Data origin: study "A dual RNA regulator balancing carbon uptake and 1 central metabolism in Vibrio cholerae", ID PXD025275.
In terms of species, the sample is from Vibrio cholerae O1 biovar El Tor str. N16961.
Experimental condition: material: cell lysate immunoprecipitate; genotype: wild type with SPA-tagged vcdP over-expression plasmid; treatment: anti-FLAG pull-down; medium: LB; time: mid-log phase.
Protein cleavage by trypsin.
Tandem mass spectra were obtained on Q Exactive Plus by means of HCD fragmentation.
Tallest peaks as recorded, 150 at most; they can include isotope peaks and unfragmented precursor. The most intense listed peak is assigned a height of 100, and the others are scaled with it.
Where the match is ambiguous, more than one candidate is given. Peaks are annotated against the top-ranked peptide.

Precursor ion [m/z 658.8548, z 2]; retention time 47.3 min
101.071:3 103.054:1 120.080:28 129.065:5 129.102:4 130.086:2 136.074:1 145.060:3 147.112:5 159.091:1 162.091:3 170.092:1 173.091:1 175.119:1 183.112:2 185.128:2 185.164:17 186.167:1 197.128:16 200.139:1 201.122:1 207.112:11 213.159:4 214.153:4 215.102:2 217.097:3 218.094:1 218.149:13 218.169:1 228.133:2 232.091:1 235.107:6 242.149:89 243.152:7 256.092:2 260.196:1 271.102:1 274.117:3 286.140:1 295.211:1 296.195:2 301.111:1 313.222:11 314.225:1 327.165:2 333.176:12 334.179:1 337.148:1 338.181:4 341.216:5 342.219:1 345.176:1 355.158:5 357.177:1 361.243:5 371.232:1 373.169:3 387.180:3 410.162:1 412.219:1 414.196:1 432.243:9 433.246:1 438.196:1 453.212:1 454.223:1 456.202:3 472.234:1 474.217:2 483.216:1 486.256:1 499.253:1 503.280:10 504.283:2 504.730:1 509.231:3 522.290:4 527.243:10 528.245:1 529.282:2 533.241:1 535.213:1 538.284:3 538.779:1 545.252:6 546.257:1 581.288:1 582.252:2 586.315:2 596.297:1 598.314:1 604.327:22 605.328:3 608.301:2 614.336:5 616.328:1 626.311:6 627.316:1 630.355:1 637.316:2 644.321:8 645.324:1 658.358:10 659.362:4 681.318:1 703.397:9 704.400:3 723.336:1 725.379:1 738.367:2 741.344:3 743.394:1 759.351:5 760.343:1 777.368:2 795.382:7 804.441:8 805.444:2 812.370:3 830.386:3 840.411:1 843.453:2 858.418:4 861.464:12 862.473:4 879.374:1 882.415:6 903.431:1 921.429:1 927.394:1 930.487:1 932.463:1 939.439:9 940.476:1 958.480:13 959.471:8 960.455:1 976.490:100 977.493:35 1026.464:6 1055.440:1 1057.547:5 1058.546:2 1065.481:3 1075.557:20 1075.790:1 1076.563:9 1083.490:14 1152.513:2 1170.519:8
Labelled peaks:
147.112 y1 +K
218.149 y2 +A
333.176 y3 +D
432.243 y4 +V
503.280 y5 +A
604.327 y6 +T
703.397 y7 +V
804.441 y8 +T
861.464 y9 +G
976.490 y10 +N[+0.9840]
1075.557 y11 +V
538.284 y11++
129.065 b2 +GA
242.149 b3 +L
341.216 b4 +V
129.102 y1-H2O
130.086 y1-NH3
200.139 y2-H2O
201.122 y2-NH3
486.256 y5-NH3
586.315 y6-H2O
843.453 y9-H2O
958.480 y10-H2O
959.471 y10-NH3
1057.547 y11-H2O
529.282 y11-H2O++
596.297 b7-H2O
101.071 a2
214.153 a3
313.222 a4
173.091 internal-TA
185.128 internal-AL
185.164 internal-LV-CO
213.159 internal-LV
215.102 internal-VN[+0.9840]
286.140 internal-AVD
357.177 internal-AVDA
373.169 internal-VN[+0.9840]GT
186.167 internal-LV-CO iso1
243.152 b3 iso1
314.225 a4 iso1
334.179 y3 iso1
342.219 b4 iso1
433.246 y4 iso1
504.283 y5 iso1
605.328 y6 iso1
704.400 y7 iso1
805.444 y8 iso1
862.473 y9 iso1
977.493 y10 iso1
1058.546 y11-H2O iso1
1076.563 y11 iso1
Call: GALVN[+0.9840]GTVTAVDAK
Match confidence: confident, 99%
Formula: C56H97N15O21; Calculated mass: 1315.6983 Da; Error: -2.5 ppm; Matched intensity: 63%; Cleavages seen: 12 of 13; Source protein: 30S ribosomal protein S1 (VC_1915, Q9KQT3); Taxon: Vibrio cholerae; Order not fixed by the main ion series: G1-A2